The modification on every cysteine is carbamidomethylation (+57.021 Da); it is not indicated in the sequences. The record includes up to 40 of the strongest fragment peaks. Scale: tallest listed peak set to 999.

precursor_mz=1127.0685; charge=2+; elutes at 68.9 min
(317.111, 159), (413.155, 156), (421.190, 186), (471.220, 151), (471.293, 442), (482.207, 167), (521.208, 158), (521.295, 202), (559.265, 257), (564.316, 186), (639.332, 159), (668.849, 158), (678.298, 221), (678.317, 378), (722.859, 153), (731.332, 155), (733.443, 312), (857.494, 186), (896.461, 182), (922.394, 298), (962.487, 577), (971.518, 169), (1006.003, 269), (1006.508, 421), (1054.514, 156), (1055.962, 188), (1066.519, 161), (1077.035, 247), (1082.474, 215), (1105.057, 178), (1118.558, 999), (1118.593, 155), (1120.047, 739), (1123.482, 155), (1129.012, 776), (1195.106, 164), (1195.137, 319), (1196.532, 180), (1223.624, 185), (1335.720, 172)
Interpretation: LESPCFAIINHDASNLPNLK (0.90)
Calculated mass: 2252.1260 Da | Mass error: -1.6 ppm | Matched intensity: 29% | Bonds covered: 5 of 19 | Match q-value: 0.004 | Measured neutral mass: 2252.122 Da
Peaks accounted for: [(1118.558, "precursor-NH3²⁺"), (962.487, "y17²⁺"), (471.293, "y4"), (1006.508, "y18²⁺ isotope"), (1006.003, "y18²⁺"), (1335.720, "y12"), (971.518, "y9")]

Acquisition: In terms of species, the sample is from Adineta vaga. Recorded for this sample: material: whole animal soluble protein extract. Digestion: trypsin. MS used: timsTOF Pro.